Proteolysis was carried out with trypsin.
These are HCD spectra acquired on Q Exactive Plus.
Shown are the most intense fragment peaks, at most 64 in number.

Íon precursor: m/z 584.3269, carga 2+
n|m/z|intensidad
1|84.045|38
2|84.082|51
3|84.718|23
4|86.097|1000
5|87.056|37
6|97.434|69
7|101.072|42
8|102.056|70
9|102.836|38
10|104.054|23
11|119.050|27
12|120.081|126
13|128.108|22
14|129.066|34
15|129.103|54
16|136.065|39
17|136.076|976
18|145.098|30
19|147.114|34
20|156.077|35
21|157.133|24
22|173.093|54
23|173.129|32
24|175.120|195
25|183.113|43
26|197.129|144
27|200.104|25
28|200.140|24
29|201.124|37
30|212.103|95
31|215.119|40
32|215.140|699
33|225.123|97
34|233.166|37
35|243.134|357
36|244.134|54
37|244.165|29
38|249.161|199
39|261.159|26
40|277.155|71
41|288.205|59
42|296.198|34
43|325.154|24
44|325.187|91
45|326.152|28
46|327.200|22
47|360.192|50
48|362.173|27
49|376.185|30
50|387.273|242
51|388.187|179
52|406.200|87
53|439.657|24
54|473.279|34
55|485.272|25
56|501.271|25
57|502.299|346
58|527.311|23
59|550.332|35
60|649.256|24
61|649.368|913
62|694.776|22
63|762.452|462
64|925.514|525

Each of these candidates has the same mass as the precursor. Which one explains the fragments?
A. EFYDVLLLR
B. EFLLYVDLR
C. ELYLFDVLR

C, peptide ELYLFDVLR.

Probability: 0.99
Annotated peaks: E-H2O immonium at 84.05, L/I immonium at 86.10, a1 at 102.06, F immonium at 120.08, Y immonium at 136.08, y1 at 175.12, a2 at 215.14, b2-H2O at 225.12, internal LF-CO at 233.17, b2 at 243.13, internal LY-CO at 249.16, internal LF at 261.16, internal LY at 277.16, y2 at 288.21, y5++ at 325.19, internal FDV at 362.17, internal LFD at 376.19, y3 at 387.27, b3-H2O at 388.19, b3 at 406.20, y4-NH3 at 485.27, b4-H2O at 501.27, y4 at 502.30, y5 at 649.37, y6 at 762.45, y7 at 925.51